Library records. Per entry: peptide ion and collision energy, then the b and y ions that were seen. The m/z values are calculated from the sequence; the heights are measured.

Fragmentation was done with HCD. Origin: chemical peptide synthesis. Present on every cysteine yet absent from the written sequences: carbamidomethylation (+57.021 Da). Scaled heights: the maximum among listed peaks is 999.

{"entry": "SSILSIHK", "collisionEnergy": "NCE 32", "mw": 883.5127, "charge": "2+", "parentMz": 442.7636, "moz": [147.113,175.071,284.172,288.155,299.190,355.732,397.256,399.248,401.239,484.288,597.372,710.456,797.488], "abundance": [93,264,581,122,29,77,112,55,19,570,999,306,58], "assignment": ["y1","b2","y2","b3","y5++","y6++","y3","y7++","b4","y4","y5","y6","y7"]}

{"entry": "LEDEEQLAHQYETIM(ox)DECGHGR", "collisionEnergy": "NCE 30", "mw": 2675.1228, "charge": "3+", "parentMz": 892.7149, "moz": [175.119,232.140,243.134,358.151,358.161,426.221,487.203,545.724,586.251,715.294,743.328,744.305,793.852,830.321,874.859,910.378,966.920,977.356,1030.949,1065.485,1090.440,1095.471,1191.488,1217.505,1282.027,1485.649,1586.697], "abundance": [137,454,967,658,658,407,156,166,587,537,200,185,164,837,559,823,374,922,425,124,162,430,471,999,175,212,129], "assignment": ["y1","y2","b2","y6++","b3","y4","b4","y9++","y5","y6","b12++","b6","b13++","y7","y14++","y15++","y16++","y8","y17++","b9","y9","y18++","y10","y20++","y21++","b12","b13"]}

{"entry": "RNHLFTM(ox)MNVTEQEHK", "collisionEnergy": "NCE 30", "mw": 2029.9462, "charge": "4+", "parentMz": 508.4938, "moz": [147.113,261.151,284.172,306.153,334.685,385.209,386.185,408.210,413.214,420.871,458.727,492.741,521.294,524.247,541.273,581.268,630.802,668.363,670.315,771.363,870.432,984.474], "abundance": [330,191,246,74,56,372,137,616,57,64,999,75,284,444,278,657,126,155,490,885,234,72], "assignment": ["y1","b4++","y2","b7+++","b5++","b6++","y6++","b3","y3","b10+++","b7++","y8++","b4","b8++","y4","b9++","b10++","b5","y5","y6","y7","y8"]}

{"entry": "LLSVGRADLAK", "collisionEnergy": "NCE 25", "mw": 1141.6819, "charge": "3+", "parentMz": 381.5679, "moz": [147.113,218.150,227.175,331.234,337.203,365.714,415.248,458.764,515.306,730.421,916.521], "abundance": [384,87,78,87,10,34,85,999,513,34,10], "assignment": ["y1","y2","b2","y3","y6++","y7++","y8++","y9++","y10++","y7","y9"]}

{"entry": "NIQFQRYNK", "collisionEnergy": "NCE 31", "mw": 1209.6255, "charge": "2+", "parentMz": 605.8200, "moz": [147.113,228.134,261.156,356.193,424.219,492.257,548.799,580.320,708.379,787.421,855.447,950.484,983.506,1064.527], "abundance": [94,285,81,149,33,256,153,123,244,73,771,80,999,125], "assignment": ["y1","b2","y2","b3","y3","y7++","y8++","y4","y5","b6","y6","b7","y7","b8"]}

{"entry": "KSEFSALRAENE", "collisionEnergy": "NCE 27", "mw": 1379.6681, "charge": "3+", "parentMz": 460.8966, "moz": [148.060,216.134,262.103,290.142,325.661,345.177,460.253,492.245,495.772,560.293,579.277,617.315,650.314,731.368,802.405,889.437], "abundance": [839,67,79,57,28,166,363,353,169,766,283,999,416,85,40,36], "assignment": ["y1","b2","y2","b5++","b6++","b3","b8++","b4","b9++","b10++","b5","b11++","b6","y6","y7","y8"]}

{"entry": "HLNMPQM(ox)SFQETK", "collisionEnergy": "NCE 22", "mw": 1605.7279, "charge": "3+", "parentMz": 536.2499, "moz": [147.113,248.160,297.147,361.176,365.193,377.203,434.694,443.702,478.210,496.234,505.262,507.732,556.258,593.286,652.330,721.345,739.362,868.380,886.398,1014.456], "abundance": [99,84,65,415,194,55,695,209,79,936,162,188,559,93,321,368,999,212,642,55], "assignment": ["y1","y2","b5++","b6++","b3","y3","b7++","y7++","b8++","b4","y4","y8++","y9++","b5","y5","b6","y6","b7","y7","y8"]}

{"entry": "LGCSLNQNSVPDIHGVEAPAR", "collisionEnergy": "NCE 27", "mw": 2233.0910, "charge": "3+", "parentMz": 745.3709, "moz": [175.119,331.143,414.246,418.175,418.722,475.264,531.260,543.289,581.304,630.838,642.357,645.302,674.354,699.378,731.376,768.367,795.405,836.437,852.427,908.969,949.521,952.485,1061.011,1073.504,1161.601,1285.584], "abundance": [16,134,69,38,134,299,26,87,999,117,32,31,142,252,293,36,168,114,420,119,32,182,79,61,435,37], "assignment": ["y1","b3","y4","b4","y8++","y9++","b5","y5","y11++","y12++","y6","b6","y13++","y7","y14++","b14++","y15++","y8","y16++","y17++","y9","y18++","y20++","b10","y11","b12"]}

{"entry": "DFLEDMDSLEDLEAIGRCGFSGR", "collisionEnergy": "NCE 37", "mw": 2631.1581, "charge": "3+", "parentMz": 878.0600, "moz": [175.119,263.103,376.187,523.262,540.772,661.835,719.349,783.870,840.412,883.928,941.442,1006.962,1064.475,1128.997], "abundance": [223,999,121,113,215,728,219,114,92,549,302,204,343,252], "assignment": ["y1","b2","b3","y5","y10++","y12++","y13++","y14++","y15++","y16++","y17++","y18++","y19++","y20++"]}

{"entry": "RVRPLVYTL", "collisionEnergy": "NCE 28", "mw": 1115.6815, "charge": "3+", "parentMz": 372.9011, "moz": [132.102,206.643,233.150,256.177,311.711,361.245,412.278,442.777,493.301,622.415,721.483,884.547], "abundance": [514,12,70,9,139,614,24,999,497,17,72,27], "assignment": ["y1","b3++","y2","b2","b5++","b6++","b3","b7++","b8++","b5","b6","b7"]}

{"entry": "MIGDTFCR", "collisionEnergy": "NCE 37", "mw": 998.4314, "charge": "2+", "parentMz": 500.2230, "moz": [175.119,245.132,302.153,335.150,482.218,583.266,698.293,755.314,868.398], "abundance": [119,59,9,41,61,559,73,999,172], "assignment": ["y1","b2","b3","y2","y3","y4","y5","y6","y7"]}

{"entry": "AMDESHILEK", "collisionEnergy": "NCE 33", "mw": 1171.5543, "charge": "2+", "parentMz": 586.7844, "moz": [147.113,203.085,276.155,318.112,389.239,485.746,502.324,551.266,639.382,671.245,726.414,784.329,855.457,897.413,970.484,1026.456], "abundance": [964,343,269,230,294,436,156,577,146,139,330,159,237,145,999,93], "assignment": ["y1","b2","y2","b3","y3","y8++","y4","y9++","y5","b6","y6","b7","y7","b8","y8","b9"]}

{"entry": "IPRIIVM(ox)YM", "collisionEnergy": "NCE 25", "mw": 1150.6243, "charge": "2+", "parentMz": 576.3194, "moz": [150.058,313.122,346.745,367.245,420.262,460.157,480.329,501.794,519.777,559.225,593.413,692.482,839.517,941.495,1002.581,1038.547], "abundance": [218,617,48,41,573,246,38,276,122,89,235,477,999,36,306,152], "assignment": ["y1","y2","b6++","b3","b7++","y3","b4","b8++","y8++","y4","b5","b6","b7","y7","b8","y8"]}